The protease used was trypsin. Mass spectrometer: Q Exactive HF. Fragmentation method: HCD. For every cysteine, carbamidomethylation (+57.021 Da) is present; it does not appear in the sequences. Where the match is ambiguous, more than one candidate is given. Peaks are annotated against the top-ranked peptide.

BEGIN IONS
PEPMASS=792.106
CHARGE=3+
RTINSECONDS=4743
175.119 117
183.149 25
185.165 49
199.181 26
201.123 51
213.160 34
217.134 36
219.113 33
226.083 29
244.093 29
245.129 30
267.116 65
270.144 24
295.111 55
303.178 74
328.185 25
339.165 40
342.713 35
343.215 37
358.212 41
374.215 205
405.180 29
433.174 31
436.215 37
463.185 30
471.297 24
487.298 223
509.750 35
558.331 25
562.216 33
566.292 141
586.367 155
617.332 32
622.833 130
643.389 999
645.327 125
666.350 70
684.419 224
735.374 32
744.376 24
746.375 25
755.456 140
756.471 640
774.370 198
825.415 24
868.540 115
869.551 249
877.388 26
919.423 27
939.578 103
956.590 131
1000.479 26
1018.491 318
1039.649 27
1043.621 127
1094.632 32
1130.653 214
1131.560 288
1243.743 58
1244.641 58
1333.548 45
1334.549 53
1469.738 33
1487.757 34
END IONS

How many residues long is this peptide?
Its length is 22 residues.

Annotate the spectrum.
643.389 → y6
756.471 → y7
1018.491 → b9
869.551 → y8
487.298 → y4
1130.653 → y11
374.215 → y3
774.370 → b7
586.367 → y5
956.590 → y9
1043.621 → y10
645.327 → b6
175.119 → y1
303.178 → y2
1243.743 → y12
201.123 → LS internal
185.165 → a2
358.212 → PFL internal
217.134 → PF-CO internal
213.160 → b2
1487.757 → b14-H2O
617.332 → a6
433.174 → DM(ox)GI internal
245.129 → PF internal
1000.479 → b9-H2O
558.331 → PFLLS internal
328.185 → b3
746.375 → a7
471.297 → PFLL internal

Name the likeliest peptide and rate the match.
LVDM(ox)GIEPFLLSSSLLGVLAQR (99%)

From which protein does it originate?
Type II secretion system protein E (gspE, Q0K5W8), residues 382 to 403.

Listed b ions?
b2, b3, b6, b7 and b9.

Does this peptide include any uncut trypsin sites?
Missed sites: 0.

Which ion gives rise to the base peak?
The signal at m/z 643.389 is annotated y6: the last 6 residues (GVLAQR), charge 1+.